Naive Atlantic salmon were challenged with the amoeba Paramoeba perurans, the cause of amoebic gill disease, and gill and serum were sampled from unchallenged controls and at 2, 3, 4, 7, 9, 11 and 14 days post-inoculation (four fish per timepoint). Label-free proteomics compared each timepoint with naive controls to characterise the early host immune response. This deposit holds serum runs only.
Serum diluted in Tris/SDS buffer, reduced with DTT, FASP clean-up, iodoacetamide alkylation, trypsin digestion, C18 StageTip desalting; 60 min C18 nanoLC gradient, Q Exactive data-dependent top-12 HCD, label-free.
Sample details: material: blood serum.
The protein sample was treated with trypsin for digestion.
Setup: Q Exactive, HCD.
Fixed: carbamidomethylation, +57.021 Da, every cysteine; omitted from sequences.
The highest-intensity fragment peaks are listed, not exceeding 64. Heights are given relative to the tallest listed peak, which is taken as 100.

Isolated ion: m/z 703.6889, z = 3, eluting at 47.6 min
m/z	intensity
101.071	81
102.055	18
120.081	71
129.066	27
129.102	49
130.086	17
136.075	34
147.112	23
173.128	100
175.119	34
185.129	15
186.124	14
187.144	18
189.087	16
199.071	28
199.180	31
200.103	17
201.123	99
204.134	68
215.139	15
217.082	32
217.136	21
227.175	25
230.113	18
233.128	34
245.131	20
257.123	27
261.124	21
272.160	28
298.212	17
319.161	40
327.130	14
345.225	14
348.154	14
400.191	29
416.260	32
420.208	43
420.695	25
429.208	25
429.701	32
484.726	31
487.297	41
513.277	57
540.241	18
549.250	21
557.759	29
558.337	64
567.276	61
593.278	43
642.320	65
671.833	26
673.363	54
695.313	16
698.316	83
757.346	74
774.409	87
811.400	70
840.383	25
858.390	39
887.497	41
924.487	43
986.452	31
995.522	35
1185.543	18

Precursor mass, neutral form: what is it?
Neutral mass: 2108.045 Da; formula: (m/z − 1.00728) × 3.

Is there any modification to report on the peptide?
No, none.

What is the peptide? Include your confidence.
SLAPYSEAFGAQLTDAAAAVR (secure)

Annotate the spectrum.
[(175.119, "y1"), (345.225, "y3"), (416.260, "y4"), (487.297, "y5"), (558.337, "y6"), (673.363, "y7"), (774.409, "y8"), (887.497, "y9"), (201.123, "b2"), (272.160, "b3"), (173.128, "a2"), (257.123, "internal GAQ"), (348.154, "internal PYS"), (101.071, "imm Q"), (102.055, "imm E"), (120.081, "imm F"), (136.075, "imm Y")]

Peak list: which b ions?
b2 and b3.